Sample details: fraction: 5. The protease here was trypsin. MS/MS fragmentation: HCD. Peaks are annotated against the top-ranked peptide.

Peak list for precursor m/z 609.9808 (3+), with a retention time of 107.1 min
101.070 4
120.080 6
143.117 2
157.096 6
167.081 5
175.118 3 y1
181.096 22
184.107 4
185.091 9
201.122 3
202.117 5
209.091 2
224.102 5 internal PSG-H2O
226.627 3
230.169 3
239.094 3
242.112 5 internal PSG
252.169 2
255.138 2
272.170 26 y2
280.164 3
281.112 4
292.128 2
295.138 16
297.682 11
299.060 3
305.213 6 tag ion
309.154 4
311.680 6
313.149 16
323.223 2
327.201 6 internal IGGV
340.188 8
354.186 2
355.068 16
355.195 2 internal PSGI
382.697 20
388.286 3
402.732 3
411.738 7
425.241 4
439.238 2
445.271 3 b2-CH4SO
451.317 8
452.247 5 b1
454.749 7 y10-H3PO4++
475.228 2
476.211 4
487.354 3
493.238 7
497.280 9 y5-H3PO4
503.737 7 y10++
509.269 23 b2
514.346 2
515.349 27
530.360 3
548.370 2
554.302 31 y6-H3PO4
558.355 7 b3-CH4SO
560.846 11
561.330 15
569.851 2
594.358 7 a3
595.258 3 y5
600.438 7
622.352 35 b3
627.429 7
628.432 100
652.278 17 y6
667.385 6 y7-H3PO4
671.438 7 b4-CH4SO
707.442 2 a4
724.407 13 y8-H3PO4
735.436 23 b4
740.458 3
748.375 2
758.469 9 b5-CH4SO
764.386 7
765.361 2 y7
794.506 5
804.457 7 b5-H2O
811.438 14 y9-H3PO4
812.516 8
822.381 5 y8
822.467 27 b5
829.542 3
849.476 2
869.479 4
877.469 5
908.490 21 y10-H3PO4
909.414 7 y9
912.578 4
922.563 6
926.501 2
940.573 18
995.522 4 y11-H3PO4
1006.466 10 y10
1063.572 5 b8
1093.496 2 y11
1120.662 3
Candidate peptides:
- [TMTpro]-M[Oxidation]GLLSPSGIGGVS[Phospho]PR (95%)
Mods: a TMTpro tag on the N-terminus, oxidation on M1 and phosphorylation on S13
Formula: C69[13C]7H132N19[15N]2O26PS
Calculated monoisotopic mass: 1826.9286 Da
Error: -4.4 ppm
Matched intensity: 43%
Bonds covered: 12 of 14
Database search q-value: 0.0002
Order not shown by the fragments: G11-S13